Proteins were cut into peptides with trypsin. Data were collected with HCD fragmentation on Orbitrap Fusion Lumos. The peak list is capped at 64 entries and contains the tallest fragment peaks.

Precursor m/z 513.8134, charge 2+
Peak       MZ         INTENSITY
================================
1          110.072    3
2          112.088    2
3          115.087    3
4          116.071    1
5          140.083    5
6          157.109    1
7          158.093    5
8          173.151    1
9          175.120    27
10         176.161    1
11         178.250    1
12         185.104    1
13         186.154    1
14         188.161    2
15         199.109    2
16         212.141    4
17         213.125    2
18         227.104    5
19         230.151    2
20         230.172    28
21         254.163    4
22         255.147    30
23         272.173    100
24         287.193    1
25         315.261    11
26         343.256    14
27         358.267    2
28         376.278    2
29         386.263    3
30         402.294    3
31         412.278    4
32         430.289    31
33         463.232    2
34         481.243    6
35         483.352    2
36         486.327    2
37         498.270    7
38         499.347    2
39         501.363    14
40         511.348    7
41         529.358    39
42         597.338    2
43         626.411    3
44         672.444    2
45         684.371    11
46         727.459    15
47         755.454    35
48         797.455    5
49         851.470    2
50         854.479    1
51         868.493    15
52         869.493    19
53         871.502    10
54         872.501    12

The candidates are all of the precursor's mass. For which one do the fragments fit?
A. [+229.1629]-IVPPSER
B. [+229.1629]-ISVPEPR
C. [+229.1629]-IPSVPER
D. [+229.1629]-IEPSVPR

[+229.1629]-ISVPEPR, labeled B.

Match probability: 99%
Annotation: 112.088 is immonium R-NH3; 157.109 is y1-H2O; 158.093 is y1-NH3; 175.120 is y1; 199.109 is PE-CO internal; 227.104 is PE internal; 230.172 is whole tag; 254.163 is y2-H2O; 255.147 is y2-NH3; 272.173 is y2; 315.261 is a1; 343.256 is b1; 402.294 is a2; 412.278 is b2-H2O; 430.289 is b2; 481.243 is y4-NH3; 498.270 is y4; 501.363 is a3; 511.348 is b3-H2O; 529.358 is b3; 597.338 is y5; 626.411 is b4; 684.371 is y6; 727.459 is a5; 755.454 is b5